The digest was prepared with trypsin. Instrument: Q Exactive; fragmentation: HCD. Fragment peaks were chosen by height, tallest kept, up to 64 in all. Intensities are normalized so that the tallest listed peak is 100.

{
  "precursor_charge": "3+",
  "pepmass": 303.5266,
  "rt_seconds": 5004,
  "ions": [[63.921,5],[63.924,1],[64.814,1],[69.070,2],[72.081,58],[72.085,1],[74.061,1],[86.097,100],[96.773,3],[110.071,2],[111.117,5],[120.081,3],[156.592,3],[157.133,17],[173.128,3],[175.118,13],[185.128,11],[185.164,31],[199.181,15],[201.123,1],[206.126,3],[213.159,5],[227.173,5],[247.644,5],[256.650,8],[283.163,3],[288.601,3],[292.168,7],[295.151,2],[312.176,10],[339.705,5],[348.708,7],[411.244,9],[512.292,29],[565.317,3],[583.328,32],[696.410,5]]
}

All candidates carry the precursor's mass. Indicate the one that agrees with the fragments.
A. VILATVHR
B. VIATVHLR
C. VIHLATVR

Option A, VILATVHR.

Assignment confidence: probable, 85%
Close rivals: VLLATVHR, outside chance, 10%
Peaks accounted for (top candidate): imm V 72.081, imm T 74.061, imm L/I 86.097, imm H 110.071, y2^2+ 156.592, internal LA-CO 157.133, internal TV-CO 173.128, y1 175.118, internal LA 185.128, a2 185.164, internal IL-CO 199.181, internal TV 201.123, y3^2+ 206.126, b2 213.159, internal IL 227.173, y4-H2O^2+ 247.644, y4^2+ 256.650, y5-H2O^2+ 283.163, y5^2+ 292.168, y2-NH3 295.151, y2 312.176, y6-H2O^2+ 339.705, y6^2+ 348.708, y3 411.244, y4 512.292, y5-H2O 565.317, y5 583.328, y6 696.410